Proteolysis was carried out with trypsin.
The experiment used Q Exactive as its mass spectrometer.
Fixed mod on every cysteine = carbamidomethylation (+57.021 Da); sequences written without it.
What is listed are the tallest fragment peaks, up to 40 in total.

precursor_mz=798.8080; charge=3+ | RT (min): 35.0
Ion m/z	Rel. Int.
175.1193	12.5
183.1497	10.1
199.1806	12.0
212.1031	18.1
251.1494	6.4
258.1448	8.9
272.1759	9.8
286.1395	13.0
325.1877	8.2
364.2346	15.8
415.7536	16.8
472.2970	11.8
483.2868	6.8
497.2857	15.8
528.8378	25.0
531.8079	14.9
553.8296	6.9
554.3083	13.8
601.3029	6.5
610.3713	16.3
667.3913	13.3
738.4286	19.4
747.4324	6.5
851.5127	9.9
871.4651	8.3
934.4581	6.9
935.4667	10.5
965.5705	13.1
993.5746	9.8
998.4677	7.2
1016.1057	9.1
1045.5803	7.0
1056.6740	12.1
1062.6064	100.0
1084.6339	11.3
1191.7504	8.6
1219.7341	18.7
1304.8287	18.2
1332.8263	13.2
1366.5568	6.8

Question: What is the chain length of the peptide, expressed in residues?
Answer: It contains 20 residues.

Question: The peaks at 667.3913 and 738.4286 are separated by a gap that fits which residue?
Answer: It works out to 71.0373, which fits alanine (A) (residue mass 71.0371).

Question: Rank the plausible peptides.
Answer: LIHVNRPILYIPNLAIHLER, probability 0.99

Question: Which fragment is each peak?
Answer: 175.1193 is y1, 199.1806 is a2, 212.1031 is int. PN, 251.1494 is int. IH, 325.1877 is y5-H2O(2+), 364.2346 is b3, 415.7536 is b7(2+), 472.2970 is b8(2+), 483.2868 is y8(2+), 528.8378 is b9(2+), 531.8079 is y9(2+), 554.3083 is y4, 610.3713 is b10(2+), 667.3913 is y5, 738.4286 is y6, 851.5127 is y7, 965.5705 is y8, 1016.1057 is y17(2+), 1045.5803 is y9-NH3, 1056.6740 is b9, 1062.6064 is y9, 1084.6339 is y18(2+), 1219.7341 is b10, 1304.8287 is a11, 1332.8263 is b11

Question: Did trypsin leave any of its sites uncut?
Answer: None present.

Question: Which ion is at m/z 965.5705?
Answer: The peak at m/z 965.5705 is y8: the last 8 residues (NLAIHLER), charge 1+.

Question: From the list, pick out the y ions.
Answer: y1, y4, y5, y6, y7, y8, y9, y17 and y18.

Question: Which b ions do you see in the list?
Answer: b3, b7, b8, b9, b10 and b11.